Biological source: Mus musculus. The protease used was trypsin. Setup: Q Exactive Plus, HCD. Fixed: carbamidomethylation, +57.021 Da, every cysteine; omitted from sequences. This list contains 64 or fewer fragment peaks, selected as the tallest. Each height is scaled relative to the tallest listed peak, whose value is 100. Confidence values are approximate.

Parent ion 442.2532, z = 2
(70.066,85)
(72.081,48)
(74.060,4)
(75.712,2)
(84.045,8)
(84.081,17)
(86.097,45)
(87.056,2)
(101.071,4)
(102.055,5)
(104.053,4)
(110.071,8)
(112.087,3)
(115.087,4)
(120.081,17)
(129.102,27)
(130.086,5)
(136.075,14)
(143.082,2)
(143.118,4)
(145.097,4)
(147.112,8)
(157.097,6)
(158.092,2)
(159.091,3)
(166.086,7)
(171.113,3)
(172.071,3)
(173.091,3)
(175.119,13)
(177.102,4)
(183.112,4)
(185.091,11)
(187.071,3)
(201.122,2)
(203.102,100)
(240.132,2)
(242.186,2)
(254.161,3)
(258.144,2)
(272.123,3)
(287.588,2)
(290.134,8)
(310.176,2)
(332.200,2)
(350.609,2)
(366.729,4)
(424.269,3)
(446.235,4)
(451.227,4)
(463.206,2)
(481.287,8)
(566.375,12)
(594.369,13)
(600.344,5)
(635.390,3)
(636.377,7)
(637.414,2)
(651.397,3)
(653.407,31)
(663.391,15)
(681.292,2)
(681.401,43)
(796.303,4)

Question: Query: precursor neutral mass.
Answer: (m/z − 1.00728) × 2 = 882.492 Da.

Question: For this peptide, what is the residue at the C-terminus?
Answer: Serine [S].

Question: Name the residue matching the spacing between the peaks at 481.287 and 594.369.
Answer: They sit 113.082 apart, and that matches leucine or isoleucine (L/I) (residue mass 113.084).

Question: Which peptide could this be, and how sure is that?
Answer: RPGIGLSPS, almost certain, 98%

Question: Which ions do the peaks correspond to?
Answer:
m/z 203.102: y2
m/z 70.066: immonium P
m/z 86.097: immonium L/I
m/z 681.401: b7
m/z 653.407: a7
m/z 663.391: b7-18
m/z 594.369: b6
m/z 566.375: a6
m/z 185.091: y2-18
m/z 290.134: y3
m/z 481.287: b5
m/z 143.118: internal GI-28
m/z 183.112: internal LS-18
m/z 112.087: immonium R-17
m/z 254.161: b2
m/z 272.123: y3-18
m/z 171.113: internal GI
m/z 424.269: b4
m/z 258.144: internal GLS
m/z 240.132: internal GLS-18
m/z 332.200: b7-18(2+)
m/z 201.122: internal LS